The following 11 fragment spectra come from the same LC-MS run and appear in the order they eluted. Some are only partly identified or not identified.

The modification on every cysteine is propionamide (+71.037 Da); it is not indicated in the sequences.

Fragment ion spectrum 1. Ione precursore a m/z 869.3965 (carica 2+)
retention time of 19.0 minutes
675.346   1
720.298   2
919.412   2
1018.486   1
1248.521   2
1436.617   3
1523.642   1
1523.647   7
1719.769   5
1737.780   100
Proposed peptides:
- TLSTSDDVEDRENEK, probable, 90%
Modifications: none; Elemental formula: C68H112N20O33; Error: +4.8 ppm; Bonds covered: 6 of 14; Protein match: Exocyst complex component 4 (EXOC4, Q96A65); Taxon: Homo sapiens; Neutral mass: 1736.778 Da
Interpreted peaks: [(675.346, "y5"), (919.412, "y7"), (1018.486, "y8"), (1248.521, "y10"), (1436.617, "y12"), (1523.647, "y13"), (720.298, "b7"), (1737.780, "precursor")]

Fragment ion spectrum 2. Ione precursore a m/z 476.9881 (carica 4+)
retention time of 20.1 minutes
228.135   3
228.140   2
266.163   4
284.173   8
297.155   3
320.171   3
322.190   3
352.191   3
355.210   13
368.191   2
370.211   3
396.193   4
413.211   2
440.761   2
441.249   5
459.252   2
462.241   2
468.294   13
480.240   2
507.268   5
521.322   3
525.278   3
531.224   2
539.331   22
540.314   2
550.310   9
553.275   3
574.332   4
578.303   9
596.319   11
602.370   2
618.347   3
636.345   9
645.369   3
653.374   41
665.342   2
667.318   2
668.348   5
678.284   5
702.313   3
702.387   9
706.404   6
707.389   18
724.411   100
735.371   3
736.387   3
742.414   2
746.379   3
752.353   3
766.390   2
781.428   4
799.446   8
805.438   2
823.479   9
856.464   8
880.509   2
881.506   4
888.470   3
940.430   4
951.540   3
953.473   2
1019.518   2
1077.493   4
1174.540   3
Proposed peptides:
- LPAQPSHPHCVNNTYR, probable, 90%
Modifications: only the fixed ones; Elemental formula: C82H125N27O24S; Error: +6.4 ppm; Bonds covered: 6 of 15; Protein match: Kelch-like protein 22 (KLHL22, Q53GT1); Taxon: Homo sapiens; Neutral mass: 1903.923 Da
Interpreted peaks: [(553.275, "y4"), (667.318, "y5"), (766.390, "y6"), (940.430, "y7"), (1077.493, "y8"), (1174.540, "y9"), (320.171, "y2-18")]

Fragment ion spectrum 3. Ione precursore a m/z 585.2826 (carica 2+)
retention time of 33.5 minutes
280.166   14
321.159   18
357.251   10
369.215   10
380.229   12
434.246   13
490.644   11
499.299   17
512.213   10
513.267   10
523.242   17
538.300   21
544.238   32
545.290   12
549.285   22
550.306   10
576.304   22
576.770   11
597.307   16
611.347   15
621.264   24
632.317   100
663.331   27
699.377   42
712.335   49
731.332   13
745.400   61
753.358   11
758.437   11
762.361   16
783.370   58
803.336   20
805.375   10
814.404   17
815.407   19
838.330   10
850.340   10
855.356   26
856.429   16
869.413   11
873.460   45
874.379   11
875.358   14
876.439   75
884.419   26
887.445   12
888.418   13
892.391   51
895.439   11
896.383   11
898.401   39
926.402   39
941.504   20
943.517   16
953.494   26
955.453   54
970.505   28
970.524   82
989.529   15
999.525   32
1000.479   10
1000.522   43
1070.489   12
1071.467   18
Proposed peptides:
- VDATADYICK, secure, 99%
Modifications: only the fixed ones; Elemental formula: C50H80N12O18S; Error: +6.2 ppm; Bonds covered: 8 of 9; Protein match: ATP-citrate synthase (ACLY, P53396); Taxon: Homo sapiens; Neutral mass: 1168.551 Da
Interpreted peaks: [(321.159, "y2"), (434.246, "y3"), (597.307, "y4"), (712.335, "y5"), (783.370, "y6"), (884.419, "y7"), (955.453, "y8"), (1070.489, "y9"), (576.770, "precursor-17^2")]

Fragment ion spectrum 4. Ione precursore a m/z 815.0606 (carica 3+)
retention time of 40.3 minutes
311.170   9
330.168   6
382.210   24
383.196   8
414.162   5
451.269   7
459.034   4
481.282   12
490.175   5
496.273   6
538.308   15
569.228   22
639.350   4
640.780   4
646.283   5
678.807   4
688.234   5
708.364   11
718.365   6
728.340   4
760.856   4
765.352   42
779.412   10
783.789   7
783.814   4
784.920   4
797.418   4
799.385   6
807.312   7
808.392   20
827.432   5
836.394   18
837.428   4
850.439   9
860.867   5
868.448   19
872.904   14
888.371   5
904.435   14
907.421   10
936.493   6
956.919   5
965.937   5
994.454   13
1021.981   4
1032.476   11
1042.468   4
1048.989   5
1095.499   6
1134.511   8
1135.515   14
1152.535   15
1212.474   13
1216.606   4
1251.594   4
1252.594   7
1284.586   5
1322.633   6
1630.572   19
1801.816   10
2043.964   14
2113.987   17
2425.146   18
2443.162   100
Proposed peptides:
- ESLALQGTHEKDTEGEELDVSR, probable, 90%
Modifications: none; Elemental formula: C100H163N29O42; Error: +3.7 ppm; Bonds covered: 7 of 21; Protein match: Ankyrin-2 (ANK2, Q01484); Taxon: Homo sapiens; Neutral mass: 2442.160 Da
Interpreted peaks: [(718.365, "y6"), (904.435, "y8"), (1134.511, "y10"), (872.904, "y15^2"), (1801.816, "y16"), (1021.981, "y18^2"), (2113.987, "y19"), (330.168, "b3"), (956.919, "y17-17^2"), (1048.989, "y19-17^2"), (383.196, "b4-18"), (496.273, "b5-18"), (2443.162, "precursor")]

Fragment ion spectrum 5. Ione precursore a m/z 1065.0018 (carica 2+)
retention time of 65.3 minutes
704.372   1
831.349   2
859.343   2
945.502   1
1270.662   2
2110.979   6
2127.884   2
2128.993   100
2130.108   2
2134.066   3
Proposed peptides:
- EMFAQDHPEVNSLEEVVR, uncertain, 60%
- something unlisted, uncertain, 40%
Neutral mass: 2127.989 Da
Interpreted peaks: [(945.502, "y8"), (1270.662, "y11"), (704.372, "y12^2"), (859.343, "b7"), (831.349, "a7"), (2128.993, "precursor")]

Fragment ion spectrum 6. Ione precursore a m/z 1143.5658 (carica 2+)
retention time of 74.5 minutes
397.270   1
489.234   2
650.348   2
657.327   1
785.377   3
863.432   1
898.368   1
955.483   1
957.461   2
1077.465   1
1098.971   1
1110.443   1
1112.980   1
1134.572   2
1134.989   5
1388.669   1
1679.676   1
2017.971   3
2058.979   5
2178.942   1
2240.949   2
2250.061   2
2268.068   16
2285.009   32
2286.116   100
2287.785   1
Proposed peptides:
- VQLGGSDQLGNIM[+15.9949]SGYEFINK, probable, 90%
Modifications: oxidation on M13; Elemental formula: C99H156N26O34S; Error: +7.5 ppm; Bonds covered: 6 of 20; Protein match: Tyrosine--tRNA ligase, mitochondrial (YARS2, Q9Y2Z4); Taxon: Homo sapiens; Neutral mass: 2285.117 Da
Interpreted peaks: [(650.348, "y5"), (957.461, "y8"), (2058.979, "y19"), (657.327, "b7"), (785.377, "b8"), (955.483, "b10"), (2286.116, "precursor")]

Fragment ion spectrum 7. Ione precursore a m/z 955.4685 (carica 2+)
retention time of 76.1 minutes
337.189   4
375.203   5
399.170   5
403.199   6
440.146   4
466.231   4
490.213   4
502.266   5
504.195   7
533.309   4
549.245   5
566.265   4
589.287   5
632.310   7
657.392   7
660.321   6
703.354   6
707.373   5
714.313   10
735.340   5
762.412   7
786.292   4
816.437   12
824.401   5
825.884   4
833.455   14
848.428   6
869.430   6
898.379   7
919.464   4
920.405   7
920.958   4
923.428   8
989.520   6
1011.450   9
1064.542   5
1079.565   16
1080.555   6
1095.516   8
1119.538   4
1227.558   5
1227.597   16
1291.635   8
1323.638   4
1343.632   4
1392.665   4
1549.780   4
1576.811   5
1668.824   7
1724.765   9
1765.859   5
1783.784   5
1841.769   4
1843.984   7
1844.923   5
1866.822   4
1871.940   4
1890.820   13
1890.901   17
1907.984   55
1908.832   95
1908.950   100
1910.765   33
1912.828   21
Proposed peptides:
- SVSFVYYQQTLQGDFK, probable, 90%
Modifications: none; Elemental formula: C89H128N20O27; Error: -1.7 ppm; Bonds covered: 4 of 15; Protein match: Junctional adhesion molecule B (JAM2, P57087); Taxon: Homo sapiens; Neutral mass: 1908.922 Da
Interpreted peaks: [(466.231, "y4"), (707.373, "y6"), (1064.542, "y9"), (1227.597, "y10"), (919.464, "y8-17"), (403.199, "b4-18"), (502.266, "b5-18")]

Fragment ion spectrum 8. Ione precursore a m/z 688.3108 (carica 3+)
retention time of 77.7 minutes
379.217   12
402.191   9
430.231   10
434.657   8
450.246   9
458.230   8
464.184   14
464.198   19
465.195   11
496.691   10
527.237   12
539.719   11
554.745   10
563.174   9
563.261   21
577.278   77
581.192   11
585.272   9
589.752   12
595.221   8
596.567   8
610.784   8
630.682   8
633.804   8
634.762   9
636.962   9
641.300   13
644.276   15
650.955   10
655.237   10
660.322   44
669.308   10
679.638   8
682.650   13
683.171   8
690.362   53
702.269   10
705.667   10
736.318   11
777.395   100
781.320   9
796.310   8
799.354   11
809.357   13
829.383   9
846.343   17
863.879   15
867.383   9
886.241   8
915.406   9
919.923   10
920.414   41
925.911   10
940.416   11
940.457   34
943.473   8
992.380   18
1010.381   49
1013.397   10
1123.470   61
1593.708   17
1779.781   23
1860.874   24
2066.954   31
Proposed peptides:
- SDAYDHYSAIYSLLCDR, probable, 90%
Modifications: only the fixed ones; Elemental formula: C90H131N23O31S; Error: +0.2 ppm; Bonds covered: 7 of 16; Protein match: Serine/threonine-protein kinase SIK3 (SIK3, Q9Y2K2); Taxon: Homo sapiens; Neutral mass: 2061.911 Da
Interpreted peaks: [(464.198, "y3"), (577.278, "y4"), (690.362, "y5"), (777.395, "y6"), (940.457, "y7"), (1860.874, "y15"), (1010.381, "b9"), (1123.470, "b10"), (992.380, "b9-18"), (496.691, "b9-18^2"), (634.762, "b11-18^2")]

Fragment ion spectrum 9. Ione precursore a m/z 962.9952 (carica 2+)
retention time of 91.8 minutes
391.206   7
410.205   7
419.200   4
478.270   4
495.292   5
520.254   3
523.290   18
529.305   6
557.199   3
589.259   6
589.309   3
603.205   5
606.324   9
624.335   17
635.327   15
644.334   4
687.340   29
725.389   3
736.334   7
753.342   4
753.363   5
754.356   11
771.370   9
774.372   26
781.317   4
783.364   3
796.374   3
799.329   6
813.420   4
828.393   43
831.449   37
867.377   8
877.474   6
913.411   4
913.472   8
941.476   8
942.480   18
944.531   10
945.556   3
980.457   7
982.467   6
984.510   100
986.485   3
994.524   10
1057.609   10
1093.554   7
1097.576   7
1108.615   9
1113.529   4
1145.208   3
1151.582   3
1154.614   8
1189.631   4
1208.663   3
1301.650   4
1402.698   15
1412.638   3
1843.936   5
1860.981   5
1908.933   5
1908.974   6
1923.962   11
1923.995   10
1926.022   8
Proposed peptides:
- [-17.0265]-QLANITM[+15.9949]GLPLSPAADSAR, probable, 90%
Modifications: cyclisation to pyroglutamate on the N-terminus and oxidation on M7; Elemental formula: C82H137N23O28S; Error: +1.8 ppm; Bonds covered: 8 of 18; Protein match: WD repeat-containing protein 7 (WDR7, Q9Y4E6); Taxon: Homo sapiens; Neutral mass: 1923.976 Da
Interpreted peaks: [(687.340, "y7"), (774.372, "y8"), (984.510, "y10"), (1154.614, "y12"), (1301.650, "y13"), (1402.698, "y14"), (410.205, "b4"), (523.290, "b5"), (624.335, "b6"), (771.370, "b7"), (828.393, "b8"), (941.476, "b9"), (606.324, "b6-18"), (753.363, "b7-18"), (877.474, "b9-64"), (495.292, "a5")]

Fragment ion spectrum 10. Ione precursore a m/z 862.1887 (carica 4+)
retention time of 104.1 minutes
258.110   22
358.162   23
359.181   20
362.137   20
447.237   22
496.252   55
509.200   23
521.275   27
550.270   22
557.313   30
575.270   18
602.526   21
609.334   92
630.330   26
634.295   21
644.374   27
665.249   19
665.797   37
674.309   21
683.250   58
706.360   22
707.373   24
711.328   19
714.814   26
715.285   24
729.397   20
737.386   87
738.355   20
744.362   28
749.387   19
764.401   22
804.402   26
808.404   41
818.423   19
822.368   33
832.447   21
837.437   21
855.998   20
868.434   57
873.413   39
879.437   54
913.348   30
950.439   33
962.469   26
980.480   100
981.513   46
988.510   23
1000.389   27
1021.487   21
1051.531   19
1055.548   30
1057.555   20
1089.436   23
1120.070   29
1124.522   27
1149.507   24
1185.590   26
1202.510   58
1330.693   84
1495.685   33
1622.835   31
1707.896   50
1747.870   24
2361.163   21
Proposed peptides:
- NHGLVSVGESVEEAFYYIHNLVVACEIQVR, probable, 90%
Modifications: only the fixed ones; Elemental formula: C154H237N41O47S; Error: +3.5 ppm; Bonds covered: 8 of 29; Protein match: Alpha-adducin (ADD1, P35611); Taxon: Homo sapiens; Neutral mass: 3444.726 Da
Interpreted peaks: [(644.374, "y5"), (818.423, "y6"), (988.510, "y8"), (521.275, "b5"), (707.373, "b7"), (764.401, "b8"), (980.480, "b10"), (711.328, "b19^3"), (962.469, "b10-18")]

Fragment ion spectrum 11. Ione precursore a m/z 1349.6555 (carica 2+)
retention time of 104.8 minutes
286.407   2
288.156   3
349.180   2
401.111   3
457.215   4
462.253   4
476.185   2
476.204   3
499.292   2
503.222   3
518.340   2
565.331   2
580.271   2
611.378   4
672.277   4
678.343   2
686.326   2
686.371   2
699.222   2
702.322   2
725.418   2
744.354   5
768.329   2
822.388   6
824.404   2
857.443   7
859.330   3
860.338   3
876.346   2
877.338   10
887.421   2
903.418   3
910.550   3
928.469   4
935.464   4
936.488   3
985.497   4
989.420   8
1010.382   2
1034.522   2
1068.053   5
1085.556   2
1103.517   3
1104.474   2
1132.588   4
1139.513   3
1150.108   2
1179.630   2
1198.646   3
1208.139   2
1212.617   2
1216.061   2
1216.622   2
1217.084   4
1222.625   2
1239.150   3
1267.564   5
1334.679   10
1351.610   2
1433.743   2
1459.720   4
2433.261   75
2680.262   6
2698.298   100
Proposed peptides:
- ECDGLTDALLYVIQSALGSSEIDSK, probable, 90%
Modifications: only the fixed ones; Elemental formula: C115H188N28O44S; Error: -3.4 ppm; Bonds covered: 8 of 24; Protein match: Catenin delta-2 (CTNND2, Q9UQB3); Taxon: Homo sapiens; Neutral mass: 2697.296 Da
Interpreted peaks: [(462.253, "y4"), (678.343, "y6"), (822.388, "y8"), (935.464, "y9"), (1334.679, "y13"), (1433.743, "y14"), (876.346, "b8"), (989.420, "b9"), (401.111, "b3-18"), (672.277, "b6-18"), (1459.720, "b13-18"), (2698.298, "precursor")]

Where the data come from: Species sampled: Homo sapiens. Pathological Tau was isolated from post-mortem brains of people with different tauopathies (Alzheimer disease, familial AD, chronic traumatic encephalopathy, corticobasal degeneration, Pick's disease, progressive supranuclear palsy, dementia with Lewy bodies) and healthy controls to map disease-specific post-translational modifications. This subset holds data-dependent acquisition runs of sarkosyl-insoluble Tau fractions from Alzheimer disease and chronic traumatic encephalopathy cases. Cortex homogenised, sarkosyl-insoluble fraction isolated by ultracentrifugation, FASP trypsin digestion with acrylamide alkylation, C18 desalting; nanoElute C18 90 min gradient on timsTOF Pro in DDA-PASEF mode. Experimental condition: material: cerebral cortex; clinical group: chronic traumatic encephalopathy; extract: sarkosyl-insoluble fraction. Peptides were generated by digestion with trypsin. Instrument | timsTOF Pro.